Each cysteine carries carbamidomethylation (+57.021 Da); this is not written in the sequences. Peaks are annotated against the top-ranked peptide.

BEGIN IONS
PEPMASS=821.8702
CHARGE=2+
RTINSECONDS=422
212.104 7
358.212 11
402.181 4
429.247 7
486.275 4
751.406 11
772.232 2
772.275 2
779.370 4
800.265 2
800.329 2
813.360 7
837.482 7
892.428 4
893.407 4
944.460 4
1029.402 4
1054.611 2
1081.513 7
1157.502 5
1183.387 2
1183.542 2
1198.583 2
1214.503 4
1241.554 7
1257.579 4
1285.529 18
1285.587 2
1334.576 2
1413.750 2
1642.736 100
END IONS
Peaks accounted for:
mz,ion
358.212,y3
429.247,y4
486.275,y5
944.460,y9
1081.513,y10
1241.554,y11
402.181,b3
800.329,b6
1214.503,b10
1285.529,b11
813.360,precursor-NH3²⁺
1642.736,precursor
Interpretation: CLQCHTVEEGAPNK - confident, 99%
Theoretical neutral mass: 1641.7239 Da | Residues the ladder does not order: C1-Q3, V7-E9, P12-K14

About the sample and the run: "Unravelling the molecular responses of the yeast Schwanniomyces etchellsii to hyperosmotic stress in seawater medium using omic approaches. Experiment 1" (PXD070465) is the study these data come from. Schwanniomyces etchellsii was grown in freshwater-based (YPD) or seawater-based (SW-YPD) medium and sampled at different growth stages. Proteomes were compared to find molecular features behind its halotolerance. Digestion: trypsin. Spectra were acquired on TripleTOF 6600+.